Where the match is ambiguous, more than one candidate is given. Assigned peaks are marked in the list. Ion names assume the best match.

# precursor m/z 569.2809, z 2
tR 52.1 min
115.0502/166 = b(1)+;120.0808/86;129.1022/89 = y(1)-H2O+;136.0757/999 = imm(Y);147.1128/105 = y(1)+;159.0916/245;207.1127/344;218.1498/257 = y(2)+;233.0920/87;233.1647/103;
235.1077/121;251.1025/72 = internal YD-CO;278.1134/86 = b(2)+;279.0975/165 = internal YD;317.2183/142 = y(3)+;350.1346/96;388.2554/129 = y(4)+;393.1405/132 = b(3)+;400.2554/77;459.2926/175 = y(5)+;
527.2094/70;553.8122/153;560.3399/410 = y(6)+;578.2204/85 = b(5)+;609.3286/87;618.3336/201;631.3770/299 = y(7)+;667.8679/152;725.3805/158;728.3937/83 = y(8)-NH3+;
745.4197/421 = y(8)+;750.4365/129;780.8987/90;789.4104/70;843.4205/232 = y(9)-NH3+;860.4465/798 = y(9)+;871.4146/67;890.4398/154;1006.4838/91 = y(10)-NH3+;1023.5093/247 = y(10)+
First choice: (carb)-AYDNATAAVAK (90%)
Molecular formula: C48H76N14O18
Share of listed intensity explained: 68%
Bonds covered: 10 of 10
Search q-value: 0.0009
Order taken from the database: none

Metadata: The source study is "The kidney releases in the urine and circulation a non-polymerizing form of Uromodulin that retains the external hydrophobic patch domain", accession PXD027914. Sample details: organism: Homo sapiens; method: Orbitrap Fusion Lumos, trypsin digest, EThcD. Protein digestion was performed with trypsin. The fragmentation method was HCD.